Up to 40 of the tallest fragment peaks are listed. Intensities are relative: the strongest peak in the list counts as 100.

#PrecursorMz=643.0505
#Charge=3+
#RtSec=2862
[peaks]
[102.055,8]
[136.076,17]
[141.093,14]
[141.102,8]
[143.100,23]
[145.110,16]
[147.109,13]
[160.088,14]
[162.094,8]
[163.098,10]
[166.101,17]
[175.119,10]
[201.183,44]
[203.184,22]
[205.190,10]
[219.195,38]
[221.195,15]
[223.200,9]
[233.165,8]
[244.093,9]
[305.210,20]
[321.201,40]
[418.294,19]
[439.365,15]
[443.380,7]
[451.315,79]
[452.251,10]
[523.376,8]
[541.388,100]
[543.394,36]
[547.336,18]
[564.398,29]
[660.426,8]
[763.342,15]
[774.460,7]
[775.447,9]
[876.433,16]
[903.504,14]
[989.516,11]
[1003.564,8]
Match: [iTRAQ8plex]-LELNEVVDFLK[iTRAQ8plex] (prob. 99%)
Modified residues: an iTRAQ 8-plex tag on the N-terminus and an iTRAQ 8-plex tag on K11
Monoisotopic mass: 1926.1287 Da
Explained intensity: 26%
Backbone bonds with an ion: 7 of 10
From protein: ATP-dependent zinc metalloprotease FtsH (ftsH, B0JN40)
Species: Microcystis aeruginosa
Neutral mass: 1926.130 Da
Residues the ladder does not order: V6-F9
Marked peaks: 102.055 imm(E) | 305.210 intact tag | 418.294 b1+ | 451.315 y1+ | 547.336 b2+ | 564.398 y2+ | 660.426 b3+ | 774.460 b4+ | 903.504 b5+

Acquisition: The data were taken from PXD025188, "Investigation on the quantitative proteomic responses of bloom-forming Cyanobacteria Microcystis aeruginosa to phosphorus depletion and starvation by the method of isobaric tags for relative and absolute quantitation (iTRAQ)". The biological source of the sample is Microcystis aeruginosa. Sample conditions: strain: FACHB-905; material: cells; medium: BG-11 with varied phosphorus; time: 7 days; mixed conditions: phosphorus 5.4 mg/L (2 replicates), 0.054 mg/L (3 replicates), 0 mg/L (3 replicates); fraction: SCX fraction 5. Proteins were cut into peptides with trypsin. Note that the data were acquired on Q Exactive HF with HCD fragmentation.